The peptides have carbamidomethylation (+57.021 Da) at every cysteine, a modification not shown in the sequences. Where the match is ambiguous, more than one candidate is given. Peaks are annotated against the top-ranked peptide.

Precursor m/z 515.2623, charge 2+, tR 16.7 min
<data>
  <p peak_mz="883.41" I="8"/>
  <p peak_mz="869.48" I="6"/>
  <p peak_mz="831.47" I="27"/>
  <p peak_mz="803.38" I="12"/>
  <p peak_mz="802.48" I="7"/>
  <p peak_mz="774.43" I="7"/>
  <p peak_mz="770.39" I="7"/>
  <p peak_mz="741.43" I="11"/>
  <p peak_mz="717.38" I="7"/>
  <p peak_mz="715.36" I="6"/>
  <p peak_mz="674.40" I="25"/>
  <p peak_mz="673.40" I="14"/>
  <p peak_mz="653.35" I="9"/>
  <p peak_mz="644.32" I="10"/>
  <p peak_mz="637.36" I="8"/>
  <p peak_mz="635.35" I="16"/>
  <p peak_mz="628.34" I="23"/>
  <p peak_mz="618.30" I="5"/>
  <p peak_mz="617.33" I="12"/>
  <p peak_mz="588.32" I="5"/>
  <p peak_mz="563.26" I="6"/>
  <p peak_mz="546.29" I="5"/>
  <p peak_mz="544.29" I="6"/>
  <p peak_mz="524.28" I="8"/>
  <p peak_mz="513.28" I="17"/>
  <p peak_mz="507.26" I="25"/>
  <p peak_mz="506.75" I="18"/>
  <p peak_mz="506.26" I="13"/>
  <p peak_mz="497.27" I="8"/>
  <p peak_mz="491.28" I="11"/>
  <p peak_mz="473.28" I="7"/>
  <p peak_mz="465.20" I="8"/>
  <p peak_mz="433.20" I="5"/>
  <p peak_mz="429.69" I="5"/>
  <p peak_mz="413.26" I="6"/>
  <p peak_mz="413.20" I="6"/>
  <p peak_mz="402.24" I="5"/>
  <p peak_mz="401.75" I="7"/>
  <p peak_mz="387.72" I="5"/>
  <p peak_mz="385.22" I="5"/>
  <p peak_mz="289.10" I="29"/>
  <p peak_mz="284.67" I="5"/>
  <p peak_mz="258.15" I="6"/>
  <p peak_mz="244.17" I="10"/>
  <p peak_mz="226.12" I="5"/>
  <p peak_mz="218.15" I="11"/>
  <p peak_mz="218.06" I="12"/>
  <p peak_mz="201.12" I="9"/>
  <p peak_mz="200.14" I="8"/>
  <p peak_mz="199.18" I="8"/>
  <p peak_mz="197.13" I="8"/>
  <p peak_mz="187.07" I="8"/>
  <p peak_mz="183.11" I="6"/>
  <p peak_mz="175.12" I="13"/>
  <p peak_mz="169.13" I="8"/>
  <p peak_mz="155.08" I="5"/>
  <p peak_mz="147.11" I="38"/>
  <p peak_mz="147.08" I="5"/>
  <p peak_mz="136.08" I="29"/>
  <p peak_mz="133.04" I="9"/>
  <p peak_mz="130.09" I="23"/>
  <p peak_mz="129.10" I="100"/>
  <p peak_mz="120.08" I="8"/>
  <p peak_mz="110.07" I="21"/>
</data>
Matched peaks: 147.11 is y1+; 218.15 is y2+; 491.28 is y5+; 628.34 is y6+; 741.43 is y7+; 218.06 is b2+; 289.10 is b3+; 883.41 is b9+; 129.10 is y1-H2O+; 130.09 is y1-NH3+; 200.14 is y2-H2O+; 201.12 is y2-NH3+; 433.20 is b9-H2O++; 133.04 is a1+; 506.26 is p-H2O++; 506.75 is p-NH3++; 258.15 is SVA internal; 110.07 is immonium H
Sequences that fit:
  CGAIHSSVAK (confidence 99%)
PTMs: only the fixed ones | Formula: C42H72N14O14S | Precursor mass error: +2.7 ppm | Explained intensity: 45% | Backbone bonds with an ion: 6 of 9 | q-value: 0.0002 | From protein: ATP synthase F(1) complex subunit gamma, mitochondrial (Atp5f1c, Q91VR2) | Protein positions: 103-112 | Species: Mus musculus | Measured neutral mass: 1028.510 Da | Order not fixed by the main ion series: C1-G2, S6-V8

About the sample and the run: The sample was taken from Mus musculus. The sample: material: primary myoblasts; genotype: floxed control (Tnf flox); time: 2 days differentiation; extract: cytoplasmic protein fraction. Protease: trypsin. Instrument: Orbitrap Exploris 480, HCD.